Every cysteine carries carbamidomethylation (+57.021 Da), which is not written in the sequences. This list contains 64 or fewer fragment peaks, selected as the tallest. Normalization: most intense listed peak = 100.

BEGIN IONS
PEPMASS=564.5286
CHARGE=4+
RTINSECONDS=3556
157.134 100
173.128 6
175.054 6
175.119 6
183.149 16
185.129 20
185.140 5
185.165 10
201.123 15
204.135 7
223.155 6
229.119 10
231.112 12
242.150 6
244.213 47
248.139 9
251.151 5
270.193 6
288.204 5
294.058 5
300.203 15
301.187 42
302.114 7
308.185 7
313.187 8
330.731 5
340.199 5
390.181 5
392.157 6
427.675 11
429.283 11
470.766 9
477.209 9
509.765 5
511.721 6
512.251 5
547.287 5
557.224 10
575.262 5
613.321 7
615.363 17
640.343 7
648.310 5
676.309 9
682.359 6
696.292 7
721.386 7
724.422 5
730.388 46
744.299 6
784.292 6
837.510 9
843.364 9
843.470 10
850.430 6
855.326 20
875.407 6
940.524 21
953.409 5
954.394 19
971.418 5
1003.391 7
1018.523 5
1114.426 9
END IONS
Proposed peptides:
1. AIQFSDEHGAVCPLN(deam)WKPGK 0.99
Modified residues: deamidation on N15
Monoisotopic mass: 2254.0841 Da
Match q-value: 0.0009
Observed mass: 2254.085 Da
Explained peaks: {"a2": 157.134, "b2": 185.129, "int LN(deam)-CO": 201.123, "y2": 204.135, "int LN(deam)": 229.119, "int IQ": 242.150, "y3": 301.187, "int N(deam)W": 302.114, "y5 2+": 308.185, "b3": 313.187, "y4": 429.283, "y8 2+": 470.766, "int PLN(deam)W": 512.251, "b5": 547.287, "y5": 615.363, "int PLN(deam)WK": 640.343, "y17 3+": 648.310, "y6": 730.388, "y7": 843.470, "y8": 940.524}

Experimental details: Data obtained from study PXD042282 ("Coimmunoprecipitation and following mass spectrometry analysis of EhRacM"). The sample was taken from Entamoeba histolytica HM-1:IMSS. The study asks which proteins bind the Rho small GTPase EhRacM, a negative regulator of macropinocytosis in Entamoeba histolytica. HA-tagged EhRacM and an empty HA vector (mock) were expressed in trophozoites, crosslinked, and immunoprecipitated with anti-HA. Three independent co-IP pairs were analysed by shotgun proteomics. Proteolysis: trypsin. Analysis was carried out on Orbitrap Fusion Lumos.